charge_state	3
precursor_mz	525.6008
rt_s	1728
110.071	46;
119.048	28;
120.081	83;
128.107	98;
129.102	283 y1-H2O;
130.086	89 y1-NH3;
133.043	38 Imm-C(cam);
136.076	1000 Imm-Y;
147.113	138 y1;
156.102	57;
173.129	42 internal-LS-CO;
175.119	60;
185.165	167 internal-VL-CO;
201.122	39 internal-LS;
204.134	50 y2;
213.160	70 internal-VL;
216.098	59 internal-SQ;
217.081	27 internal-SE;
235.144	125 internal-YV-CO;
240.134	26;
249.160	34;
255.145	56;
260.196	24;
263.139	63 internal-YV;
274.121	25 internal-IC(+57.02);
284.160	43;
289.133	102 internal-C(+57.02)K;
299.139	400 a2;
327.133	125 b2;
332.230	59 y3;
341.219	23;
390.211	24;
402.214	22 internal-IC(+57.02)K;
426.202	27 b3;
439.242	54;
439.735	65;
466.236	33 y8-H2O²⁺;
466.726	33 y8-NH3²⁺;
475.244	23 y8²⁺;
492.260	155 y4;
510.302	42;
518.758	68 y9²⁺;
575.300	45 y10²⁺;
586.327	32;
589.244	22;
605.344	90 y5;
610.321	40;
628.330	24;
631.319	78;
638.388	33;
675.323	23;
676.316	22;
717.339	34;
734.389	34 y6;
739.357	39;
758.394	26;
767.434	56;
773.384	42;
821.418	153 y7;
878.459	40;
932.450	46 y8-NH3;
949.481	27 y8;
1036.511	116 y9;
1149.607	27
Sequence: YYVLSQSEIC(+57.02)KGK
Confidence: very high
Bond coverage: 11 of 12; Measured neutral mass: 1573.781 Da; Order taken from the database: none

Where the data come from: Conditions of this sample: run type: standard. Fragmentation method: HCD. Material: synthetic peptides.